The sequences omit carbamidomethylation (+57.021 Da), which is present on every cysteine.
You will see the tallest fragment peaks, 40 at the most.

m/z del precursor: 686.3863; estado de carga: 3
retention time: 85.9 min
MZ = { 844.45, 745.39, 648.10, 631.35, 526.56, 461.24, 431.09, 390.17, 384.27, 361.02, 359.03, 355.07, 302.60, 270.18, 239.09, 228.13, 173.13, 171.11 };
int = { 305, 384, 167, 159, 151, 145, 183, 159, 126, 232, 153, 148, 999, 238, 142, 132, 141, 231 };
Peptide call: AVVILEM(+15.99)IQTVVNGISQAR
Posterior probability: 90%
Modifications: oxidation on M7
Formula: C89H157N25O28S
Calculated monoisotopic mass: 2056.1351 Da
Share of listed intensity explained: 35%
Bond coverage: 6 of 18
Source protein: Uncharacterized protein (ASPBRDRAFT_193969, A0A1L9UUE7)
Organism: Aspergillus brasiliensis
Observed mass: 2056.137 Da
Annotation: 171.11 b(2); 270.18 b(3); 461.24 y(4); 631.35 y(6); 745.39 y(7); 844.45 y(8)

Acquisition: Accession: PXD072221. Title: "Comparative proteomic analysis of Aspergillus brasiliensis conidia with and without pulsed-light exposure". The sample derives from Aspergillus brasiliensis CBS 101740. Sample conditions: strain: CBS 101740; material: conidia; treatment: untreated control; dose: 0 J/cm2. Digestion: trypsin. Acquisition was done on Q Exactive HF.